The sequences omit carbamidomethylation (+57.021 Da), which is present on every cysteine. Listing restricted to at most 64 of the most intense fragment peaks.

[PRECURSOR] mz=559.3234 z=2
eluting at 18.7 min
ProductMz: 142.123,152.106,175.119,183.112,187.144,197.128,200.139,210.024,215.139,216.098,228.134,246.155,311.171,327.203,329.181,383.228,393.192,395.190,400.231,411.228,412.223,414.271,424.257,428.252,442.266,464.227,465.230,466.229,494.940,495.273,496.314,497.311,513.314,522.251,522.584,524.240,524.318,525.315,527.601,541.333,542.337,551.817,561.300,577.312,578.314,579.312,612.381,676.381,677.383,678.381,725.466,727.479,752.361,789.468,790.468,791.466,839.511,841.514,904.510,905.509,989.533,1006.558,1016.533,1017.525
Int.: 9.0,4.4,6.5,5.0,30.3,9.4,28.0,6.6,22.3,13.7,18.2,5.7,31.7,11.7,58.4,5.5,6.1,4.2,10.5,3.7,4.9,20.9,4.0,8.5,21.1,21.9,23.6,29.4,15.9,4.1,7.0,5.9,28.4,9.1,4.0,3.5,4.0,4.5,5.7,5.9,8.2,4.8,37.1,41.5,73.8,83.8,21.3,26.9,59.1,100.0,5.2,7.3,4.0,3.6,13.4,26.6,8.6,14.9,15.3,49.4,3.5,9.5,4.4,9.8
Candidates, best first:
1. LTNLVIAM(ox)AR	99%
PTMs: oxidation on M8 | Formula: C48H88N14O14S | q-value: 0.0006 | Taxon: Homo sapiens | Measured neutral mass: 1116.632 Da | Order not fixed by the main ion series: L1-T2
Annotated peaks:
ion	m/z
y1	175.119
a2	187.144
b2-H2O	197.128
b2	215.139
y2	246.155
b3-H2O	311.171
int NLV	327.203
b3	329.181
y3	393.192
y4-CH4SO	400.231
a4	414.271
b4-H2O	424.257
int TNLV	428.252
b4	442.266
y4	464.227
y5-CH4SO	513.314
b5	541.333
y5	577.312
y6-CH4SO	612.381
y6	676.381
y7-CH4SO	725.466
y7	789.468
y8-CH4SO	839.511

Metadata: Source organism: Homo sapiens. Sample conditions: material: sperm; extract: acid-extracted protamines, gel bands of protamine 1 and 2. Digestion enzyme: trypsin. Spectrometer: Orbitrap Fusion Lumos.